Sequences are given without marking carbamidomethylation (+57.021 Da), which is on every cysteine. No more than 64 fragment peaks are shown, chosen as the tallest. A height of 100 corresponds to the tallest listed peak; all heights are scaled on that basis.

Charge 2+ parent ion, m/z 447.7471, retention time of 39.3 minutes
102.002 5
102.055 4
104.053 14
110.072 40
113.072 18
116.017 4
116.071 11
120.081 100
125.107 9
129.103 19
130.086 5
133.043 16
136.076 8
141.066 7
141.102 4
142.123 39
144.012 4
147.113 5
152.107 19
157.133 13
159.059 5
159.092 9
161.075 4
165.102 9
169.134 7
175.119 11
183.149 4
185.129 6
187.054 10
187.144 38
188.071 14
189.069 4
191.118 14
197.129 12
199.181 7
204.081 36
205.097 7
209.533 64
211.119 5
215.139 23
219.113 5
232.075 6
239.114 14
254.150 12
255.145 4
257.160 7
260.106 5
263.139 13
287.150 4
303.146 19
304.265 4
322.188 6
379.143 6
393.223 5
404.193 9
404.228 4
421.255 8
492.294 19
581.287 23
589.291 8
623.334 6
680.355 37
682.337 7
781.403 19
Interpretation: LTGMAFRV
ID confidence: 99%
PTMs: none; Elemental formula: C40H67N11O10S; Theoretical neutral mass: 893.4793 Da; Share of listed intensity explained: 34%; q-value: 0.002; Residues whose order the peaks leave open: F6-V8
Marked peaks:
102.002 5 n/a
102.055 4 n/a
104.053 14 M immonium
110.072 40 n/a
113.072 18 n/a
116.017 4 n/a
116.071 11 n/a
120.081 100 F immonium
125.107 9 n/a
129.103 19 n/a
130.086 5 n/a
133.043 16 n/a
136.076 8 n/a
141.066 7 n/a
141.102 4 n/a
142.123 39 n/a
144.012 4 n/a
147.113 5 n/a
152.107 19 n/a
157.133 13 n/a
159.059 5 n/a
159.092 9 n/a
161.075 4 n/a
165.102 9 n/a
169.134 7 n/a
175.119 11 n/a
183.149 4 n/a
185.129 6 n/a
187.054 10 n/a
187.144 38 a2
188.071 14 n/a
189.069 4 n/a
191.118 14 n/a
197.129 12 b2-H2O
199.181 7 n/a
204.081 36 n/a
205.097 7 n/a
209.533 64 n/a
211.119 5 n/a
215.139 23 b2
219.113 5 n/a
232.075 6 n/a
239.114 14 n/a
254.150 12 b3-H2O
255.145 4 n/a
257.160 7 y2-NH3
260.106 5 GMA internal
263.139 13 n/a
287.150 4 n/a
303.146 19 n/a
304.265 4 n/a
322.188 6 n/a
379.143 6 n/a
393.223 5 n/a
404.193 9 n/a
404.228 4 y3-NH3
421.255 8 y3
492.294 19 y4
581.287 23 n/a
589.291 8 n/a
623.334 6 y5
680.355 37 y6
682.337 7 n/a
781.403 19 y7

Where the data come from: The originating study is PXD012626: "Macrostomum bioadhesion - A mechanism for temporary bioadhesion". Sample species: Macrostomum lignano. Conditions of this sample: strain: DV1. Protease used: trypsin. Instrument: Q Exactive, HCD.